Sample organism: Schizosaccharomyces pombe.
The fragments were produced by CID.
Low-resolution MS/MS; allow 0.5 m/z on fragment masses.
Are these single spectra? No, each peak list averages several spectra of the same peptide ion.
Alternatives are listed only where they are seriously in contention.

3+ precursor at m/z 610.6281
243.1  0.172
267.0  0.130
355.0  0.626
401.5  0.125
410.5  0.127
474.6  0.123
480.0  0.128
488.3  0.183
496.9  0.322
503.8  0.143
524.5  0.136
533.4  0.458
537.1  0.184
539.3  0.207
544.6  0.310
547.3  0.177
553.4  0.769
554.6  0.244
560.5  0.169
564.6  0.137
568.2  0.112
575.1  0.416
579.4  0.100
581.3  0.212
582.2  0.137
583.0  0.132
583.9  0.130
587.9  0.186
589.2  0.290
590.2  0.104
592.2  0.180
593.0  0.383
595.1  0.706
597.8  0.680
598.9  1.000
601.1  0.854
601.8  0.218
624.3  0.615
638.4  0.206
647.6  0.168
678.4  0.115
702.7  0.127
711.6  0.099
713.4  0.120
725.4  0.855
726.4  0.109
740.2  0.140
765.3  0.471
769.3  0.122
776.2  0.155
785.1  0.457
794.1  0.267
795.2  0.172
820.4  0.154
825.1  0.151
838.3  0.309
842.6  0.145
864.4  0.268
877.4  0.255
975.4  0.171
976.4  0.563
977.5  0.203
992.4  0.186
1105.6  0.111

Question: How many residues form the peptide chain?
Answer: The peptide is 16 residues long.

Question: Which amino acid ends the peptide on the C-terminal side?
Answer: K (lysine).

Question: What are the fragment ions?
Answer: y4 = 537.1, y5 +S = 624.3, y6 +T = 725.4, y7 +L = 838.3, y9++ +VQ = 533.4, y14++ = 794.1, b8 = 864.4, b9 +Q = 992.4, b9++ = 496.9, b10 +L = 1105.6, b12++ +TS = 647.6, b13++ +Q = 711.6, b14++ +M[Oxidation] = 785.1, b15++ +D = 842.6, y7-H2O = 820.4, b10++ or b5 = 553.4, b7 or y13++ = 765.3, y6 iso1 = 726.4

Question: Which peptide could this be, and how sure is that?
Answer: NEGDHLVVQLTSQM[Oxidation]DK
Reliability: near certain, 99%

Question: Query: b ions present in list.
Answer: b8, b9, b10, b12, b13, b14 and b15.

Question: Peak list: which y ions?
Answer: y4, y5, y6, y7, y9 and y14.